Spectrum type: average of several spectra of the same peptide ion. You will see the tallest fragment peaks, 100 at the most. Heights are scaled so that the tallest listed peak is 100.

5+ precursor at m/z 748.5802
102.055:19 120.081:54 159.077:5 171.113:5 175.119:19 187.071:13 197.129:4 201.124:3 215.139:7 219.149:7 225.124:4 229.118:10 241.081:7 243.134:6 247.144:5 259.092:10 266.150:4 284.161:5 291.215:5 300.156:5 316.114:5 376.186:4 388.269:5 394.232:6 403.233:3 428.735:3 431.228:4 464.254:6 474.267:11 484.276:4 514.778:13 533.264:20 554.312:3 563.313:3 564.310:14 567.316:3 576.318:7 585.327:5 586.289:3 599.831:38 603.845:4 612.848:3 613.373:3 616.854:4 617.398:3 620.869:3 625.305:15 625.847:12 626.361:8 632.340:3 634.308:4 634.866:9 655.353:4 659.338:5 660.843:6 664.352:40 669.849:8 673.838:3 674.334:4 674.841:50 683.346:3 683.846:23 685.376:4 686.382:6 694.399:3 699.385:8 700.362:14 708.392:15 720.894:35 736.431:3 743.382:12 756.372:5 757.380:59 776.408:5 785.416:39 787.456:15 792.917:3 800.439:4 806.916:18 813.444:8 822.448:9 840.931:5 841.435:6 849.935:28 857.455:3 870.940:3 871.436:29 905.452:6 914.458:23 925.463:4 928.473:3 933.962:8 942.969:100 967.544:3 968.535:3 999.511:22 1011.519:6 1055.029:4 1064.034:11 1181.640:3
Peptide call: [iTRAQ4plex]-AEK[iTRAQ4plex]TS[Phospho]PTPSVFVELGEEELEAVTARPEAVER (80%); alternatively [iTRAQ4plex]-AEK[iTRAQ4plex]T[Phospho]SPTPSVFVELGEEELEAVTARPEAVER (10%)
The fragments leave the site open.
Protein match: Bcl-2-like protein 13 (Bcl2l13, P59017)
Annotated peaks under the best match: 942.969 is y17^2 | 757.380 is b11^2 | 120.081 is immonium F | 674.841 is b10-18^2 | 664.352 is y12^2 | 785.416 is y14^2 | 599.831 is y11^2 | 720.894 is y13^2 | 871.436 is b13^2 | 849.935 is y15^2 | 914.458 is y16^2 | 683.846 is b10^2 | 999.511 is y18^2 | 533.264 is b7-18^2 | 175.119 is y1 | 102.055 is immonium E | 806.916 is b12^2 | 708.392 is b11-98^2 | 787.456 is b5-98 | 625.305 is b9-18^2 | 564.310 is y10^2 | 700.362 is y6 | 187.071 is int. GE | 514.778 is y9^2 | 1064.034 is y19^2 | 474.267 is y4 | 259.092 is int. EE | 229.118 is int. VE | 822.448 is b13-98^2 | 933.962 is y17-18^2 | 215.139 is int. EL-28 | 241.081 is int. EE-18 | 219.149 is int. VF-28 | 464.254 is y8^2 | 1011.519 is y9-17 | 905.452 is y16-18^2 | 841.435 is y15-18^2 13C | 243.134 is int. EL | 394.232 is b5-98^2 | 247.144 is int. VF | 171.113 is int. LG | 316.114 is int. GEE | 840.931 is y15-18^2 | 284.161 is int. PSV | 585.327 is b9-98^2 | 300.156 is int. ELG | 159.077 is int. GE-28 | 776.408 is y14-18^2 | 659.338 is int. PSVFVE | 225.124 is int. EL-18 | 1055.029 is y19-18^2 | 431.228 is int. PSVF | 634.308 is b9^2 | 266.150 is int. PSV-18 | 376.186 is int. FVE | 655.353 is y12-18^2 | 403.233 is y3 | 201.124 is int. VT | 428.735 is y7^2

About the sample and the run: Source species: Mus musculus. Method used for fragmentation: HCD.